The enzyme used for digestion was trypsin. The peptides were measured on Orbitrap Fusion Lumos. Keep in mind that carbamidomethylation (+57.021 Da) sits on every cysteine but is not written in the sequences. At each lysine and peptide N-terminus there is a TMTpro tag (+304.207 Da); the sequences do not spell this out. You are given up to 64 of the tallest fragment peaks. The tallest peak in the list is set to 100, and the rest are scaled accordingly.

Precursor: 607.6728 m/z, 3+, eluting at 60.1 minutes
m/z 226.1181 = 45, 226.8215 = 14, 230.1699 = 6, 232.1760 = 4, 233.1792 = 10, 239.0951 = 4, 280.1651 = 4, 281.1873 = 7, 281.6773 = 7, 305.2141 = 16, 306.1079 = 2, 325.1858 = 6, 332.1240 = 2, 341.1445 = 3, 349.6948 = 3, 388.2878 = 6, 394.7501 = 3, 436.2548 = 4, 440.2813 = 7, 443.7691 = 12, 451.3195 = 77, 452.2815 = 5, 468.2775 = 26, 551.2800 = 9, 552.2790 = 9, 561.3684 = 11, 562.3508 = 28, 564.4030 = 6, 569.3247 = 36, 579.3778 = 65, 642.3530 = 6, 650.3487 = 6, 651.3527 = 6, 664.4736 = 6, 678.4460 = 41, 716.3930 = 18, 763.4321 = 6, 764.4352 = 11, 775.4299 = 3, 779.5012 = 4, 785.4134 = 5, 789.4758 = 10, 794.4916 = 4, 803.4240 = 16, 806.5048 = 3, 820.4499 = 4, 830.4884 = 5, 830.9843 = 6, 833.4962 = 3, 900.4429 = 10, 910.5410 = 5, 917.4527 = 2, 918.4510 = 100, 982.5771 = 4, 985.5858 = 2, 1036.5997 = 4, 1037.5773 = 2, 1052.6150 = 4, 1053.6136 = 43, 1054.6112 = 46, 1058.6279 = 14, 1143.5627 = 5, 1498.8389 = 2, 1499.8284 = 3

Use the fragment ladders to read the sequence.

The neutral mass is 1819.997 Da for the 3+ precursor at m/z 607.6728.

Start at 19.018 (water plus a proton) and follow the y series from the C-terminus:
y1 451.3195: +432.3017 = K(+304.21)
y2 579.3778: +128.0583 = Q
y3 678.4460: +99.0682 = V
y4 806.5048: +128.0588 = Q
Last y ion to whole peptide (MH+): 1014.50 = residues left unassigned

Starting from a proton (1.007), the b series reads from the N-terminus:
b1 468.2775: +467.2702 = Y with the terminal +304.21
b2 569.3247: +101.0472 = T
b3 716.3930: +147.0683 = F
b4 803.4240: +87.0310 = S
b5 918.4510: +115.0270 = D
b7 1143.5627: +225.1117 = possibly P + Q
Spacing between the final b ion and MH+ minus water: 659.43 = residues left unassigned

Given the precursor mass, the b ion at 918.4510 and the y ion at 806.5048 break bonds that are 97.06 apart: P

Peptide: YTFSDPQVQK | calculated mass: 1819.997 Da.

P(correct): 99%
Annotation: 451.3195: y1, 579.3778: y2, 678.4460: y3, 806.5048: y4, 452.2815: y5++, 468.2775: b1, 569.3247: b2, 716.3930: b3, 803.4240: b4, 918.4510: b5, 1143.5627: b7, 561.3684: y2-H2O, 562.3508: y2-NH3, 281.6773: y2-NH3++, 789.4758: y4-NH3, 443.7691: y5-NH3++, 785.4134: b4-H2O, 900.4429: b5-H2O, 440.2813: a1, 775.4299: a4, 226.1181: PQ internal, 325.1858: PQV internal, 341.1445: DPQ internal, 305.2141: intact tag